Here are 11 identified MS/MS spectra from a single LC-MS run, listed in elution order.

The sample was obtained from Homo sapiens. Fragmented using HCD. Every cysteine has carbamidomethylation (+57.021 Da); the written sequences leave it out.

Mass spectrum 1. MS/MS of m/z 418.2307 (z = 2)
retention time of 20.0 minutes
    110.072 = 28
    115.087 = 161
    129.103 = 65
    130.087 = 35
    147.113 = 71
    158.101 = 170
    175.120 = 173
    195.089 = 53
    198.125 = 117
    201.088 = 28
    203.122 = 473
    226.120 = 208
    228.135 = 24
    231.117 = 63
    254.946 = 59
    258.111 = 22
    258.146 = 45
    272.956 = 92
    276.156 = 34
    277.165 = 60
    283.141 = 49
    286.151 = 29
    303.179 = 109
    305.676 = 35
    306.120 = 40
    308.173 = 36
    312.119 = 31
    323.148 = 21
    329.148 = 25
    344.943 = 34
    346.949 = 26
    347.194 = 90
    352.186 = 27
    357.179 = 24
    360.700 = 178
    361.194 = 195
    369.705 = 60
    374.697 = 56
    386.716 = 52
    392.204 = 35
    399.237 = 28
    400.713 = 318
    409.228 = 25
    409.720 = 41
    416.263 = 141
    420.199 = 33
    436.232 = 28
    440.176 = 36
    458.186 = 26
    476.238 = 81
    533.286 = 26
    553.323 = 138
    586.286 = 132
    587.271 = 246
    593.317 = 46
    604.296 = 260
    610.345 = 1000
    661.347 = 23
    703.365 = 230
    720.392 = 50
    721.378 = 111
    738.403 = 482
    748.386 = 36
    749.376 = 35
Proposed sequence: PQGHLQR
Probability: 99%
Backbone bonds with an ion: 6 of 6 | Species: Homo sapiens
Marked peaks: 610.345 y5, 738.403 y6, 226.120 b2, 361.194 y6-NH3 2+, 175.120 y1, 416.263 y3, 553.323 y4, 198.125 a2, 721.378 y6-NH3, 303.179 y2, 277.165 y4 2+, 369.705 y6 2+, 195.089 internal-GH, 283.141 b3, 593.317 y5-NH3, 409.720 precursor-NH3 2+, 308.173 internal-GHL, 392.204 a4, 305.676 y5 2+, 420.199 b4, 286.151 y2-NH3, 110.072 immonium H, 399.237 y3-NH3, 436.232 internal-QGHL, 533.286 b5, 409.228 precursor-H2O 2+, 661.347 b6, 323.148 internal-QGH

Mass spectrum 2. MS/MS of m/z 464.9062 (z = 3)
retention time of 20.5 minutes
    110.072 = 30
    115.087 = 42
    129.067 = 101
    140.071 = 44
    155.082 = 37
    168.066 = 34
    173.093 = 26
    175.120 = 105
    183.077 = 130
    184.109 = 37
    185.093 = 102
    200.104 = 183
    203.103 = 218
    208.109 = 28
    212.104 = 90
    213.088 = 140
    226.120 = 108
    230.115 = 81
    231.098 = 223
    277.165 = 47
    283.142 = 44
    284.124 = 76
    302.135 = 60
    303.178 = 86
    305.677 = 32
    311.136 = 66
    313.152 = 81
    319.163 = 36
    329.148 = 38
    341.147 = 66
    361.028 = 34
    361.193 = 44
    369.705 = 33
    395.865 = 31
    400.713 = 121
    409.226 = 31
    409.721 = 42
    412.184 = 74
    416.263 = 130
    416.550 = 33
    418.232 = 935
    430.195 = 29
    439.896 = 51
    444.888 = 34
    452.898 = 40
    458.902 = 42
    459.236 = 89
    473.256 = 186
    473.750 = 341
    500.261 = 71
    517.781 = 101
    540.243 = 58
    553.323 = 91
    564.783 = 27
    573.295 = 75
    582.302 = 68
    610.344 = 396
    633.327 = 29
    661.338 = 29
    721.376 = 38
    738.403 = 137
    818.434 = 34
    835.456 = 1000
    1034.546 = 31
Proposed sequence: GATEAQPQGHLQR
Probability: 99%
Backbone bonds with an ion: 11 of 12 | Species: Homo sapiens
Marked peaks: 835.456 y7, 418.232 y7 2+, 610.344 y5, 473.750 y8-NH3 2+, 231.098 internal-TE, 203.103 internal-TE-CO, 200.104 internal-AQ, 213.088 internal-TE-H2O, 738.403 y6, 416.263 y3, 226.120 internal-QP, 175.120 y1, 517.781 y9 2+, 129.067 b2, 553.323 y4, 212.104 b3-H2O, 303.178 y2, 230.115 b3, 284.124 internal-ATE-H2O, 573.295 y10-H2O 2+, 412.184 b5-H2O, 582.302 y10 2+, 341.147 b4-H2O, 311.136 internal-EAQ-H2O, 302.135 internal-ATE, 540.243 b6-H2O, 277.165 y4 2+, 283.142 internal-PQG, 361.193 y6-NH3 2+, 409.721 y7-NH3 2+, 458.902 precursor-H2O 3+, 329.148 internal-EAQ, 721.376 y6-NH3, 155.082 internal-AT-H2O, 818.434 y7-NH3, 369.705 y6 2+, 305.677 y5 2+, 1034.546 y9, 110.072 immonium H, 430.195 b5, 173.093 internal-AT

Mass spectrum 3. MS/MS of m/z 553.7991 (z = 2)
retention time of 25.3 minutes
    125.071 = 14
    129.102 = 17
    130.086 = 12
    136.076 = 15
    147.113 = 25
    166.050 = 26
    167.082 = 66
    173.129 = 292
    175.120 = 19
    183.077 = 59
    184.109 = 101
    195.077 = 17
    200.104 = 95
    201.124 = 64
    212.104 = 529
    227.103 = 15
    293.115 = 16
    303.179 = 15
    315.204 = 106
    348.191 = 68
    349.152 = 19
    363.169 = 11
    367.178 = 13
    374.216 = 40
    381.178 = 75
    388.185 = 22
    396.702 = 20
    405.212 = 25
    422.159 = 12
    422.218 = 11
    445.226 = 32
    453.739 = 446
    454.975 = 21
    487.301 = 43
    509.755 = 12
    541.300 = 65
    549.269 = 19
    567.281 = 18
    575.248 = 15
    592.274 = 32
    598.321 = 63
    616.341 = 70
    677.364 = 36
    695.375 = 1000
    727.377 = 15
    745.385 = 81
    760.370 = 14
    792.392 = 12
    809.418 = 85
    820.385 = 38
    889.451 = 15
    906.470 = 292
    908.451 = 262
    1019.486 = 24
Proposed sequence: SLPNPGPEPAK
Probability: 99%
Backbone bonds with an ion: 8 of 10 | Species: Homo sapiens
Marked peaks: 695.375 y7, 212.104 internal-PN, 453.739 y9 2+, 173.129 a2, 906.470 y9, 315.204 y3, 184.109 internal-PN-CO, 809.418 y8, 381.178 internal-PGPE, 348.191 y7 2+, 541.300 y5, 201.124 b2, 598.321 y6, 677.364 y7-H2O, 592.274 internal-PNPGPE, 445.226 y9-NH3 2+, 147.113 y1, 405.212 y8 2+, 396.702 y8-NH3 2+, 549.269 b6-NH3, 129.102 y1-H2O, 889.451 b9, 227.103 internal-PE, 792.392 b8, 130.086 y1-NH3

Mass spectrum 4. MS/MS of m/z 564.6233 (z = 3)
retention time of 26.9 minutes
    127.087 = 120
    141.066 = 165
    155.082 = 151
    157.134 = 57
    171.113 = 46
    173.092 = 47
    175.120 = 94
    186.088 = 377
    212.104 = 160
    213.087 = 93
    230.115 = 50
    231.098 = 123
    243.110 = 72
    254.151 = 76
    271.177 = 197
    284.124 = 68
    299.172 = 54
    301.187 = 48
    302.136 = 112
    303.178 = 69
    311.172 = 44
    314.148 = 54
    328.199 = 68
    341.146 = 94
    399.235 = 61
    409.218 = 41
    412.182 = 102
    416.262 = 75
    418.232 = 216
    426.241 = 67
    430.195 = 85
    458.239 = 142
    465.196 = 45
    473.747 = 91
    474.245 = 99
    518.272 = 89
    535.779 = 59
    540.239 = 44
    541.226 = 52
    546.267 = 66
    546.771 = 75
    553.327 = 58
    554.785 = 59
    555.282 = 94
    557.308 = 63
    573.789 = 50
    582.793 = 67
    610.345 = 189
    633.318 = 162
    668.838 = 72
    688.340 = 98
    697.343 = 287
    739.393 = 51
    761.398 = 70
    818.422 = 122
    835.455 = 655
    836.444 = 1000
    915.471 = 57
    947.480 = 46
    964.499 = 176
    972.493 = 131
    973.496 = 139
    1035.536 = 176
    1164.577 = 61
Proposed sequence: GGALGATEAQ(deam)PQGHLQR
Probability: 85%
Also possible: GGALGATEAQPQ(deam)GHLQR [10%]
Localization is not certain.
Backbone bonds with an ion: 13 of 16 | Species: Homo sapiens
Marked peaks (best match): 835.455 y7, 186.088 b3, 697.343 y13 2+, 418.232 y7 2+, 271.177 a4, 610.345 y5, 964.499 y8, 1035.536 y9, 633.318 y11 2+, 212.104 internal-GAT-H2O, 155.082 internal-AT-H2O, 231.098 internal-TE, 818.422 y7-NH3, 302.136 internal-ATE, 412.182 internal-Q(deam)PQG, 688.340 y13-H2O 2+, 175.120 y1, 213.087 internal-TE-H2O, 518.272 y9 2+, 416.262 y3, 668.838 y12 2+, 303.178 y2, 284.124 internal-ATE-H2O, 582.793 y10 2+, 399.235 y3-NH3, 1164.577 y10, 553.327 y4, 299.172 b4, 573.789 y10-H2O 2+, 230.115 internal-GAT, 173.092 internal-AT, 947.480 y8-NH3, 171.113 internal-LG, 409.218 b6-H2O

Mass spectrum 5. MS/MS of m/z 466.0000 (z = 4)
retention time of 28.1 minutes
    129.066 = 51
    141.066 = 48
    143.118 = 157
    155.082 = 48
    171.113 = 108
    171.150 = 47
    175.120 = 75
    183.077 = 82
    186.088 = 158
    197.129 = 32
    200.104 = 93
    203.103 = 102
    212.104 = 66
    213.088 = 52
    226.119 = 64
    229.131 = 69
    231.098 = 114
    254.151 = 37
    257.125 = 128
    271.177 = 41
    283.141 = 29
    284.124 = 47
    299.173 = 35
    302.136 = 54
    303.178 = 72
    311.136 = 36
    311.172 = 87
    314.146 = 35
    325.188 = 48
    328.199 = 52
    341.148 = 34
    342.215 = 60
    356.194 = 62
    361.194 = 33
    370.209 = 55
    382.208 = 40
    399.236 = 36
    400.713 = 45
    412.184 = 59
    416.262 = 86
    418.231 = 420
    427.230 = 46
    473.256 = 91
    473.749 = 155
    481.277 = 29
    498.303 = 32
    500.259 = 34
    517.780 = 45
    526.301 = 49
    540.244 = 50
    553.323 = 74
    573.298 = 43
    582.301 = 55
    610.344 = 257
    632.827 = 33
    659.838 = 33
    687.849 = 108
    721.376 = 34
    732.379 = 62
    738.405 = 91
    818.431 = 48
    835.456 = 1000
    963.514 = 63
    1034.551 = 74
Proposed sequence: VAGGALGATEAQPQGHLQR
Probability: 99%
Backbone bonds with an ion: 14 of 18 | Species: Homo sapiens
Marked peaks: 835.456 y7, 418.231 y7 2+, 610.344 y5, 186.088 internal-QG, 143.118 a2, 473.749 y8-NH3 2+, 257.125 internal-AGGA, 231.098 internal-TE, 171.113 b2, 687.849 y13-H2O 2+, 203.103 internal-TE-CO, 200.104 internal-AQ, 738.405 y6, 416.262 y3, 175.120 y1, 553.323 y4, 1034.551 y9, 303.178 y2, 226.119 internal-QP, 963.514 y8, 356.194 b5, 582.301 y10 2+, 302.136 internal-ATE, 328.199 a5, 213.088 internal-TE-H2O, 129.066 internal-AG, 526.301 b7, 818.431 y7-NH3, 284.124 internal-ATE-H2O, 517.780 y9 2+, 573.298 y10-H2O 2+, 399.236 y3-NH3, 299.173 internal-GGAL, 721.376 y6-NH3, 361.194 y6-NH3 2+, 632.827 y11 2+, 498.303 a7, 283.141 internal-PQG

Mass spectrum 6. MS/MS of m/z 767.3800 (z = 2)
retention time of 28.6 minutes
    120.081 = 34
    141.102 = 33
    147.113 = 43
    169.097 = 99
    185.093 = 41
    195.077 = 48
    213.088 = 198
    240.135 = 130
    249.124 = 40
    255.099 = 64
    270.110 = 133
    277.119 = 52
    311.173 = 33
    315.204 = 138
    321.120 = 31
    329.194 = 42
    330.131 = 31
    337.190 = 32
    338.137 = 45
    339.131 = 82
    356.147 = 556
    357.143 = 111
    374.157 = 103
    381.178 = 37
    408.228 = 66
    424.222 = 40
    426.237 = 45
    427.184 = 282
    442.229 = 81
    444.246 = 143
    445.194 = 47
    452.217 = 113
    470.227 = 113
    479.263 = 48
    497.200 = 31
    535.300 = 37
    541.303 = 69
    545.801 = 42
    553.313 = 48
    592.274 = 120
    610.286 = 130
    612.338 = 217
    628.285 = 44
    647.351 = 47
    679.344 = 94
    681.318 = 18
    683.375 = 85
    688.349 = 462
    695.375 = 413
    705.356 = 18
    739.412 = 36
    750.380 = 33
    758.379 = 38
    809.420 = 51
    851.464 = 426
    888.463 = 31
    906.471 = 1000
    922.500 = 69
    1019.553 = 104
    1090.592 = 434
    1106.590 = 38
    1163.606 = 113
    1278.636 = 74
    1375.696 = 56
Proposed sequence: GTPDGSLPNPGPEPAK
Probability: 90%
Backbone bonds with an ion: 12 of 15 | Species: Homo sapiens
Marked peaks: 906.471 y9, 688.349 y14 2+, 695.375 y7, 213.088 internal-PD, 444.246 y4, 315.204 y3, 270.110 internal-PDG, 610.286 b7-H2O, 592.274 internal-PNPGPE, 1163.606 y12, 470.227 internal-PDGSL, 357.143 internal-PDGS, 1019.553 y10, 169.097 internal-PA, 679.344 y14-H2O 2+, 1278.636 y13, 541.303 y5, 1375.696 y14, 809.420 y8, 426.237 y4-H2O, 147.113 y1, 185.093 internal-PD-CO, 758.379 precursor-H2O 2+, 1106.590 y11, 381.178 internal-PGPE, 141.102 internal-PA-CO, 497.200 b6-H2O, 888.463 y9-H2O

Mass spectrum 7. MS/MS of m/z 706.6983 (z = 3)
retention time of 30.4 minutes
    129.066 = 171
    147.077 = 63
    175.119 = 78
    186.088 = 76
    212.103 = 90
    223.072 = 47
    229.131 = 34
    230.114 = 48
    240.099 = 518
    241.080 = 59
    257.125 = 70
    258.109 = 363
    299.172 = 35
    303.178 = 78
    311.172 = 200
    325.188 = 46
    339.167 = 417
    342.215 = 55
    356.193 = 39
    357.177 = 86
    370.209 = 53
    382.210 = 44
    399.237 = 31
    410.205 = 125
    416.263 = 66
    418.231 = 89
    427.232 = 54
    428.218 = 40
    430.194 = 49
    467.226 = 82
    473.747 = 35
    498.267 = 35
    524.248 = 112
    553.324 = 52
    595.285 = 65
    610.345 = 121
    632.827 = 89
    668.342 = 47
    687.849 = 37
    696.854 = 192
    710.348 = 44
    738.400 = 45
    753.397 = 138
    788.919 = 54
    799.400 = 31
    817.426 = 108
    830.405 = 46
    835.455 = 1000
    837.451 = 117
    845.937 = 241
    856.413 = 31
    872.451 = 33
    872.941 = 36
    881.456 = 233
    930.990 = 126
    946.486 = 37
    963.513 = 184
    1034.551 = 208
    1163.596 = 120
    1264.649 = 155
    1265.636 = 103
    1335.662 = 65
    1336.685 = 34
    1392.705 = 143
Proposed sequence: Q(deam)QVAGGALGATEAQPQGHLQR
Probability: 98%
Backbone bonds with an ion: 19 of 20 | Species: Homo sapiens
Marked peaks: 835.455 y7, 240.099 b2-H2O, 339.167 b3-H2O, 258.109 b2, 845.937 y17 2+, 881.456 y18 2+, 1034.551 y9, 696.854 y13 2+, 963.513 y8, 129.066 internal-AG, 1264.649 y11, 1392.705 y13, 753.397 y14 2+, 930.990 y19 2+, 410.205 b4-H2O, 610.345 y5, 1163.596 y10, 524.248 b6-H2O, 817.426 y16 2+, 418.231 y7 2+, 632.827 y11 2+, 357.177 b3, 467.226 b5-H2O, 175.119 y1, 303.178 y2, 186.088 internal-QG, 257.125 internal-AGGA, 416.263 y3, 595.285 b7-H2O, 241.080 b2-NH3, 788.919 y15 2+, 553.324 y4, 430.194 internal-TEAQ, 230.114 a2, 668.342 y12 2+, 738.400 y6, 428.218 b4, 356.193 internal-QVAG, 946.486 y8-NH3, 687.849 y13-H2O 2+, 872.941 y18-NH3 2+, 299.172 internal-QVA, 473.747 y8-NH3 2+, 872.451 y18-H2O 2+, 399.237 y3-NH3

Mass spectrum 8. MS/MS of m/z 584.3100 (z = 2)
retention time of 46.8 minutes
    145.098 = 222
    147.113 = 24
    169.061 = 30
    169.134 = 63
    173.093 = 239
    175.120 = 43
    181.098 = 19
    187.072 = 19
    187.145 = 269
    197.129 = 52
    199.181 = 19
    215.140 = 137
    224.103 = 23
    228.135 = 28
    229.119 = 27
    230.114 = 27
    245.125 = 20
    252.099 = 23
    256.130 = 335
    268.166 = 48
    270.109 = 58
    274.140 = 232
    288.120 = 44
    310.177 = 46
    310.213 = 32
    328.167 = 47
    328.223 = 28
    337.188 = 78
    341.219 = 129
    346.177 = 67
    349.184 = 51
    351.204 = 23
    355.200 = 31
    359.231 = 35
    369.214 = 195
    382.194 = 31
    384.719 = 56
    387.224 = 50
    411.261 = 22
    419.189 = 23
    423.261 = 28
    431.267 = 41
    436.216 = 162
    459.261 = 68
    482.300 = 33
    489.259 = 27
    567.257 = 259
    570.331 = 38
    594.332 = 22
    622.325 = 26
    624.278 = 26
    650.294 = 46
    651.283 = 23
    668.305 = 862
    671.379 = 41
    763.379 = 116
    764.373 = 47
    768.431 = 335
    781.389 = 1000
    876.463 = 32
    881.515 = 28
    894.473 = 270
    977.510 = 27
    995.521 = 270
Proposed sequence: TATILTMSSSR
Probability: 99%
Backbone bonds with an ion: 8 of 10 | Species: Homo sapiens
Marked peaks: 781.389 y7, 668.305 y6, 256.130 b3-H2O, 894.473 y8, 995.521 y9, 187.145 internal-TI-CO, 567.257 y5, 173.093 b2, 274.140 b3, 145.098 a2, 369.214 b4-H2O, 436.216 y4, 215.140 internal-TI, 763.379 y7-H2O, 459.261 internal-ILTM, 197.129 internal-TI-H2O, 349.184 y3, 387.224 b4, 650.294 y6-H2O, 175.120 y1, 359.231 a4, 482.300 b5-H2O, 310.213 internal-TIL-H2O, 876.463 y8-H2O, 382.194 y7-H2O 2+, 328.223 internal-TIL, 977.510 y9-H2O, 489.259 y9-H2O 2+, 651.283 y6-NH3, 419.189 y4-NH3, 245.125 y2-NH3

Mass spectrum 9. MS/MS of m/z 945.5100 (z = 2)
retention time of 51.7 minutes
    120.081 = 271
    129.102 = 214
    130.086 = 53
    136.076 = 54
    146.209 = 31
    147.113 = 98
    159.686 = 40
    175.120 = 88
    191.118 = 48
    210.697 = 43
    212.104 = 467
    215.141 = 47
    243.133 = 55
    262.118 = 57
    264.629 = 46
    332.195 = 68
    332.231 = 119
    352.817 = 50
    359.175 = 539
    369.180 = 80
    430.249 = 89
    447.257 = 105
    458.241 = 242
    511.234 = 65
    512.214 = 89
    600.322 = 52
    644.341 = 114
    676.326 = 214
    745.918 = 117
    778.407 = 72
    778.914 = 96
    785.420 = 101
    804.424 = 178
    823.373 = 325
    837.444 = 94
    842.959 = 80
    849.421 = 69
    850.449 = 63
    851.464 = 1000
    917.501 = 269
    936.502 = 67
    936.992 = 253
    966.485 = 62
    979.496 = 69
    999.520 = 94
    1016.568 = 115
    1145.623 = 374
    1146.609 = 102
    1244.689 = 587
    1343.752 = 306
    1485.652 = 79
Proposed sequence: STPNFVVEVIKNDDGKK
Probability: 99%
Backbone bonds with an ion: 12 of 16 | Species: Homo sapiens
Marked peaks: 851.464 y15 2+, 1244.689 y11, 359.175 internal-PNF, 212.104 internal-PN, 1145.623 y10, 1343.752 y12, 120.081 immonium F, 917.501 y8, 936.992 precursor-NH3 2+, 458.241 internal-PNFV, 676.326 y6, 129.102 y1-H2O, 804.424 y7, 332.231 y3, 745.918 y13 2+, 1016.568 y9, 447.257 y4, 147.113 y1, 842.959 y15-NH3 2+, 936.502 precursor-H2O 2+, 262.118 internal-NF, 130.086 y1-NH3

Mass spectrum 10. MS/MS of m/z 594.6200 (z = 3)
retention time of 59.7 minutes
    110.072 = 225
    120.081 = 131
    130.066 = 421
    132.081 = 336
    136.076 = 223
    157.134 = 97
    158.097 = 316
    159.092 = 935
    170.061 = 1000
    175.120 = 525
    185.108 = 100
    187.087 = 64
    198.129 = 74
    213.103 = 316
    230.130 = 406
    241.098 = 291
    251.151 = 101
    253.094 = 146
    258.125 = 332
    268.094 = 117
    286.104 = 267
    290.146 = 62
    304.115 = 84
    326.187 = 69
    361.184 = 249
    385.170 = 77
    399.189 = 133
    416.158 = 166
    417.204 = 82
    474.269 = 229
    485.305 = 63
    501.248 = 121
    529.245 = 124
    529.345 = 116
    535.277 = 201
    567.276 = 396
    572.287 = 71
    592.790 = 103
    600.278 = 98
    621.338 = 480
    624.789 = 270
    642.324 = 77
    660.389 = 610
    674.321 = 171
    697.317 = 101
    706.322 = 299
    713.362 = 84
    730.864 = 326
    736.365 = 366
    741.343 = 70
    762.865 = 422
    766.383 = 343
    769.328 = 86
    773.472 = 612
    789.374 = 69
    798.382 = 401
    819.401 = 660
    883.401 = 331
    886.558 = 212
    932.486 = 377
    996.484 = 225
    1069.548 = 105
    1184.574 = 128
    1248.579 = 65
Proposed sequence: WALYDHLM(ox)DFLADR
Probability: 99%
Backbone bonds with an ion: 13 of 13 | Species: Homo sapiens
Marked peaks: 159.092 immonium W, 819.401 y7-CH4SO, 175.120 y1, 621.338 y5, 762.865 y12 2+, 230.130 a2, 798.382 y13 2+, 567.276 y9 2+, 932.486 y8-CH4SO, 736.365 y6, 766.383 y13-CH4SO 2+, 258.125 b2, 883.401 y7, 730.864 y12-CH4SO 2+, 706.322 y11 2+, 624.789 y10 2+, 361.184 y3, 474.269 y4, 996.484 y8, 110.072 immonium H, 136.076 immonium Y, 535.277 y9-CH4SO 2+, 674.321 y11-CH4SO 2+, 416.158 internal-YDH, 253.094 internal-DH, 120.081 immonium F, 1184.574 y10-CH4SO, 529.245 internal-LYDH, 1069.548 y9-CH4SO, 592.790 y10-CH4SO 2+, 251.151 internal-HL, 697.317 y11-H2O 2+, 789.374 y13-H2O 2+, 1248.579 y10, 290.146 y2

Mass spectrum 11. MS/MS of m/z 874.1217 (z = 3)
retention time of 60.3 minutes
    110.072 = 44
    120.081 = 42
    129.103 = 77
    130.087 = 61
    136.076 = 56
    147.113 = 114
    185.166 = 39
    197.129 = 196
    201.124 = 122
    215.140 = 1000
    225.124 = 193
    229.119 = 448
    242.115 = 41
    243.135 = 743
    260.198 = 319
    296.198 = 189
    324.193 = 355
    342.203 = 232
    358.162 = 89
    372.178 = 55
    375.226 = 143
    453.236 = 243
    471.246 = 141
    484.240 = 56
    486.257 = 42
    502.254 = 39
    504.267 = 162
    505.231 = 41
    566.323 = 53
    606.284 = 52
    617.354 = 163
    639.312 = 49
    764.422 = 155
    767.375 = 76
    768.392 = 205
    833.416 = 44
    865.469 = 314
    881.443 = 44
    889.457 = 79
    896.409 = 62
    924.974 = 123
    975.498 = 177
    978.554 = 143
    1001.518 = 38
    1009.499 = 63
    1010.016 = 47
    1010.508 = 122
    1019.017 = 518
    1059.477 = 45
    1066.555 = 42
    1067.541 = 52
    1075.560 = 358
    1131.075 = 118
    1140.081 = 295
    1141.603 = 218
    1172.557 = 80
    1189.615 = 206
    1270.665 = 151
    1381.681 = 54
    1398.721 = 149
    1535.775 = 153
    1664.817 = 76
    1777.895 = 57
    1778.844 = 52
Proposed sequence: ELVELSTALEHQEYITFLEDLK
Probability: 99%
Backbone bonds with an ion: 19 of 21 | Species: Homo sapiens
Marked peaks: 215.140 a2, 243.135 b2, 1019.017 y17 2+, 229.119 internal-VE, 1075.560 y18 2+, 324.193 b3-H2O, 260.198 y2, 865.469 y7, 1140.081 y19 2+, 453.236 b4-H2O, 342.203 b3, 1189.615 y20 2+, 768.392 y12 2+, 225.124 b2-H2O, 975.498 y16 2+, 617.354 y5, 504.267 y4, 764.422 y6, 1535.775 y12, 1270.665 y10, 1398.721 y11, 375.226 y3, 978.554 y8, 471.246 b4, 924.974 y15 2+, 201.124 internal-LS, 1010.508 y17-NH3 2+, 1131.075 y19-H2O 2+, 147.113 y1, 358.162 internal-LED, 889.457 y14 2+, 129.103 y1-H2O, 1664.817 y13, 130.087 y1-NH3, 1777.895 y14, 136.076 immonium Y, 1381.681 y11-NH3, 566.323 b5-H2O, 1010.016 y17-H2O 2+, 110.072 immonium H, 120.081 immonium F, 1066.555 y18-H2O 2+, 486.257 y4-H2O, 505.231 internal-FLED